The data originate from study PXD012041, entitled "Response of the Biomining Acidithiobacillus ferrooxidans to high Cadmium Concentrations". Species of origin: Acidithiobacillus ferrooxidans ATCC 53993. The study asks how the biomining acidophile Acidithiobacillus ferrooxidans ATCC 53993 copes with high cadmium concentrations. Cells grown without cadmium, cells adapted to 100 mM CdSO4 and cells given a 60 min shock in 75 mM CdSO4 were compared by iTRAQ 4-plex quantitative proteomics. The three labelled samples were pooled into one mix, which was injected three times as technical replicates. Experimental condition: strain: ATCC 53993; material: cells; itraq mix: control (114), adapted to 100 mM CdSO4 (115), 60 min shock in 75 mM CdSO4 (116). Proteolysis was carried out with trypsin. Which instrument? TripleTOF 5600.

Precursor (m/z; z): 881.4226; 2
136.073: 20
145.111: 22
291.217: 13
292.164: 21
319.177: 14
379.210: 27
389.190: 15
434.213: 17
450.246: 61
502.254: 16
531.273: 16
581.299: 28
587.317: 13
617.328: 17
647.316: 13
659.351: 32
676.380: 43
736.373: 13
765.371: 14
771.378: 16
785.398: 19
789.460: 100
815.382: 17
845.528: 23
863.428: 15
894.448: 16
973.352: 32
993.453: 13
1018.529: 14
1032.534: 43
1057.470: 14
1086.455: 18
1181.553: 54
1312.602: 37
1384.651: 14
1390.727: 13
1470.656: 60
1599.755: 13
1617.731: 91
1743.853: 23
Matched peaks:
mz,ion
676.380,y5
789.460,y6
1032.534,y9
1181.553,y10
1312.602,y11
1470.656,y13
379.210,b2
450.246,b3
973.352,b8
1086.455,b9
659.351,y5-17
145.111,tag ion
Proposed peptide: [iTRAQ4plex]-FSAMC[Methylthio]GADIPQYLR (prob. 0.99)
PTMs: an iTRAQ 4-plex tag on the N-terminus and methylthio (MMTS) blocking on C5
Chemical formula: C74[13C]3H120N19[15N]O21S3
Calculated mass: 1760.8170 Da
Error: +7.7 ppm
Intensity explained: 50%
Bond coverage: 7 of 13
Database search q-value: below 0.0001
Observed mass: 1760.831 Da